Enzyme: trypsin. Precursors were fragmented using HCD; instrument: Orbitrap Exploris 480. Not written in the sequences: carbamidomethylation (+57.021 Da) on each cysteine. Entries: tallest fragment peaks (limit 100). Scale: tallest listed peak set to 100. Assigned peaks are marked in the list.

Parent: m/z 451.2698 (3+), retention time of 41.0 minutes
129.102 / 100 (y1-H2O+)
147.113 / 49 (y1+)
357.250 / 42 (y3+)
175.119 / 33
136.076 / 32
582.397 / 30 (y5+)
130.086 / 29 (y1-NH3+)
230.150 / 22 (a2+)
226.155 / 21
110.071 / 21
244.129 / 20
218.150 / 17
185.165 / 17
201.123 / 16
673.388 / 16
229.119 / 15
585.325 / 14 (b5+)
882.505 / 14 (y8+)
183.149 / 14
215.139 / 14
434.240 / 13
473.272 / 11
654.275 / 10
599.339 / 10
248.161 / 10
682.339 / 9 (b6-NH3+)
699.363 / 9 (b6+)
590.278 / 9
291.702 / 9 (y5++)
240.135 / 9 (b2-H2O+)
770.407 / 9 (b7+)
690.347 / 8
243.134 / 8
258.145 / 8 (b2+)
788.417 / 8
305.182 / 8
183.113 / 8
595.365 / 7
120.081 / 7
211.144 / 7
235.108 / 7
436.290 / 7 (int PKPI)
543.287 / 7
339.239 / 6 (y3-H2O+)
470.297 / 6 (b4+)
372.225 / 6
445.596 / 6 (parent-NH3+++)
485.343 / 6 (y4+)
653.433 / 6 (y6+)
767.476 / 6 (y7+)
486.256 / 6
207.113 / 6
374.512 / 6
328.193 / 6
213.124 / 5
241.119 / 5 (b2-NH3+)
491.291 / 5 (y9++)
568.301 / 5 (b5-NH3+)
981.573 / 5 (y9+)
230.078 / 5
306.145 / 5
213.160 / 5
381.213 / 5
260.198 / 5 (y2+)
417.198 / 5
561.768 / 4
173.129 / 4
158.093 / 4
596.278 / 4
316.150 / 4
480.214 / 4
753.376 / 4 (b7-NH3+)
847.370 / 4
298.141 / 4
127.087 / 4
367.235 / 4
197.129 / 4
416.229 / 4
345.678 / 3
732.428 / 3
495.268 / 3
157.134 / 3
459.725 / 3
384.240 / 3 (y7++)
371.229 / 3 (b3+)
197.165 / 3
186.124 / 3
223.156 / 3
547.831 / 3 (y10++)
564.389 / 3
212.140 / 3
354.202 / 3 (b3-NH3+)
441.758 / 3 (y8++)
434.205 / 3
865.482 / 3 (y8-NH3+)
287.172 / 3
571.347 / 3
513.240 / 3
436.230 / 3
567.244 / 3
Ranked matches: {"KELVDNAPKPIK": "99%"}
Mods: none
Molecular formula: C61H106N16O18
Theoretical neutral mass: 1350.7871 Da
Error: +0.3 ppm
Share of listed intensity explained: 46%
Observed mass: 1350.788 Da
Peptide ends: one end was not made by the enzyme
Residues the ladder does not order: K1-E2